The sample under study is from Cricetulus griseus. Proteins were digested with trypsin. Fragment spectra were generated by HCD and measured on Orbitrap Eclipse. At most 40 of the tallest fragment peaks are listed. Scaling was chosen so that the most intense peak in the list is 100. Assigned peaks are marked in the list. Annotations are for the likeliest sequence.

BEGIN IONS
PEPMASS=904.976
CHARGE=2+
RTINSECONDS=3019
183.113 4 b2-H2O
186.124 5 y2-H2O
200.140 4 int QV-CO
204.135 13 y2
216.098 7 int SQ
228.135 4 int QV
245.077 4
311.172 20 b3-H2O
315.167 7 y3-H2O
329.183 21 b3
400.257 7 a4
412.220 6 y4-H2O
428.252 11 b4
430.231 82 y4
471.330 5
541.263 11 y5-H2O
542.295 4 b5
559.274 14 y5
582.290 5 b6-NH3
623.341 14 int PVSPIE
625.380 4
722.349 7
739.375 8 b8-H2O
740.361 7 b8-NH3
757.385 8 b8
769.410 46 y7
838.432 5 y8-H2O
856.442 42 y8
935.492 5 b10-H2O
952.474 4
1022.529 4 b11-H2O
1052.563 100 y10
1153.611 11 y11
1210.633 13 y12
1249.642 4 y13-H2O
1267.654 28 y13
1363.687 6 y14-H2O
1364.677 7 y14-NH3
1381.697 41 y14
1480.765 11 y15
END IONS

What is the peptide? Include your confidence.
LSQVNGGTPVSPIEPEGK (confidence 0.99)